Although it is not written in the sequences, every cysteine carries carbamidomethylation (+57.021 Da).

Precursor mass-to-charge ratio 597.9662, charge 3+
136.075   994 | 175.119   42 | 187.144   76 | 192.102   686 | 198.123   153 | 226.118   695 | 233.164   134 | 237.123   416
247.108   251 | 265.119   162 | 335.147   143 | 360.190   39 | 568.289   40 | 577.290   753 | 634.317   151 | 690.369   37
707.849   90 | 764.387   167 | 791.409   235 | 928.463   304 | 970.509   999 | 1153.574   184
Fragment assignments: 175.12 y1+; 335.15 y2+; 690.37 y5+; 791.41 y6+; 928.46 y7+; 1153.57 y9+; 577.29 y9++; 634.32 y10++; 707.85 y11++; 764.39 y12++; 265.12 b2+; 568.29 y9-H2O++; 247.11 b2-H2O+; 360.19 b3-H2O+; 237.12 a2+; 198.12 int. PQ-CO; 226.12 int. PQ; 136.08 Imm-Y
Assignment: YTLFNPQHTLIECR (very high, 99%)
Molecular formula: C80H122N22O23S
Calculated monoisotopic mass: 1790.8774 Da
Mass error: -0.3 ppm
Explained intensity: 72%
Bonds covered: 9 of 13
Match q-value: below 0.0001
Stretches of unproven order: Y1-T2, P6-Q7, L10-E12

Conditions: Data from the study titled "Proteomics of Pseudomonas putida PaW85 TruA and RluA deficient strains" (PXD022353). The sample derives from Pseudomonas putida KT2440. Sample conditions: strain: PaW85 (KT2440 isogenic); material: whole cells; genotype: truA deletion; medium: M9 glucose + casamino acids; time: mid-log phase. Cleaved with trypsin. Measured on LTQ Orbitrap XL.